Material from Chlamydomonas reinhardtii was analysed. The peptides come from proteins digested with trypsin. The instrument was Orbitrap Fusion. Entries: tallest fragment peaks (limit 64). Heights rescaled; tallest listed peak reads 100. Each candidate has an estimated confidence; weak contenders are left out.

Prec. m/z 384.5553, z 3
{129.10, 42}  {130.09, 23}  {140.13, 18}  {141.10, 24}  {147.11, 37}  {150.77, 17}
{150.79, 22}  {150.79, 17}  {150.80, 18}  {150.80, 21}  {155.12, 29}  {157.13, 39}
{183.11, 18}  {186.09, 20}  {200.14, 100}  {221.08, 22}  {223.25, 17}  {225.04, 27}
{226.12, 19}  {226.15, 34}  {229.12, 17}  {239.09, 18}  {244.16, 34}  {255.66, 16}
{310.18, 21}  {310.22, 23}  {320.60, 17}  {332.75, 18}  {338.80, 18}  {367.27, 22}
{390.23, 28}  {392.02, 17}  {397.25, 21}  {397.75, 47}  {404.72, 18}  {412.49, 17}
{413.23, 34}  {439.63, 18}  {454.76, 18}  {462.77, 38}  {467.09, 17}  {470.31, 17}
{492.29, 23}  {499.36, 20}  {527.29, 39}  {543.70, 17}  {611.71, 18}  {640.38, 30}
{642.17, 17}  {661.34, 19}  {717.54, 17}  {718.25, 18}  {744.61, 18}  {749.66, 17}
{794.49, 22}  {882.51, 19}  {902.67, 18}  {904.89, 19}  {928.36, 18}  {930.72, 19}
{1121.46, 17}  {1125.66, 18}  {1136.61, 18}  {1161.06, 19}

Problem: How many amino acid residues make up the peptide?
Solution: Residue count: 11.

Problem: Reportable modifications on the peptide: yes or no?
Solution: Negative.

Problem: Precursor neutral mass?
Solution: A neutral mass of 1150.644 Da follows from (m/z − 1.00728) × 3.

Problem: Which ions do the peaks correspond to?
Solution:
| m/z | ion |
|---|---|
| 147.11 | y1 |
| 390.23 | y4 |
| 527.29 | y5 |
| 640.38 | y6 |
| 413.23 | y8²⁺ |
| 462.77 | y9²⁺ |
| 129.10 | y1-H2O |
| 130.09 | y1-NH3 |
| 404.72 | y8-NH3²⁺ |
| 310.18 | b3-NH3 |
| 200.14 | a2 |

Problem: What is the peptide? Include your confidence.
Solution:
1. NIVGQLHGSVK (prob. 99%)

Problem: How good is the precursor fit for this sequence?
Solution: With a calculated m/z of 384.5559, the error comes to -1.5 ppm.